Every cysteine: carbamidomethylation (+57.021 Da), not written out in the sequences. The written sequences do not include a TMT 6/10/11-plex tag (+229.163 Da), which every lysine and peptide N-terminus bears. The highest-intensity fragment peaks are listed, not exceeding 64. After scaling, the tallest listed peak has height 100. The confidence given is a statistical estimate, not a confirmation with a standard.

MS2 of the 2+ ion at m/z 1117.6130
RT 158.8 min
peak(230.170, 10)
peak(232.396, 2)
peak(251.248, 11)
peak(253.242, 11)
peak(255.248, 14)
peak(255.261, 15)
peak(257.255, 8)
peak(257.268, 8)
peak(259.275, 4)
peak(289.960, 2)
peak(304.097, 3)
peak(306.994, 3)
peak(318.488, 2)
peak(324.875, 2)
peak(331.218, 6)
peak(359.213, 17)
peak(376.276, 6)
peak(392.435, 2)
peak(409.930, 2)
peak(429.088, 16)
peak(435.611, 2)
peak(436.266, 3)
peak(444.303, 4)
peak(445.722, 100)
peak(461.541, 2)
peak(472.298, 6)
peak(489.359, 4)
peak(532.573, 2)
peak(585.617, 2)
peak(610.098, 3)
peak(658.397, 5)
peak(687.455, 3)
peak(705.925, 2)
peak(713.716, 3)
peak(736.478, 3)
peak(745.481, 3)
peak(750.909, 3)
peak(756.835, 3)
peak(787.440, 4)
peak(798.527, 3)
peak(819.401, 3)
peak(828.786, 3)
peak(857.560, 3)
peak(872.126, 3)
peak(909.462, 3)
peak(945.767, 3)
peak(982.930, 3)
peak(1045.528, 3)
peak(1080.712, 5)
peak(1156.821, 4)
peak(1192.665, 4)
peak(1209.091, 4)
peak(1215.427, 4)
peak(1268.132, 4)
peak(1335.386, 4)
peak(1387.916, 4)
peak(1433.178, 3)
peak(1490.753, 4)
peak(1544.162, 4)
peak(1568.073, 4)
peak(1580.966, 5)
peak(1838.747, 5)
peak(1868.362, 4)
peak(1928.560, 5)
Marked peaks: cleaved tag at 230.170; a1 at 331.218; b1 at 359.213; y1 at 376.276; a2 at 444.303; b2 at 472.298; y2 at 489.359; b4 at 658.397; y4 at 687.455; b5 at 787.440; y6 at 857.560; b12 at 1490.753
Putative peptide: EIVSEMGDMGVLGPTIK
P(correct): 99%
Modified residues: only the fixed ones; Formula: C92[13C]8H170N20[15N]2O30S2; Calculated mass: 2233.2104 Da; Error: +0.5 ppm; Matched intensity: 18%; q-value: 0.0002; From protein: Glutaryl-CoA dehydrogenase, mitochondrial (A0A3Q2DWH7); Protein's organism: Cyprinodon variegatus; Neutral mass: 2233.211 Da; Order taken from the database: V3-S4, M6-V11, P14-T15

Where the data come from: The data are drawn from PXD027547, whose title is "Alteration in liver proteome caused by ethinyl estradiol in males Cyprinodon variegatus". Source organism: Cyprinodon variegatus. The peptides come from proteins digested with trypsin. Instrument of acquisition: LTQ Orbitrap Elite.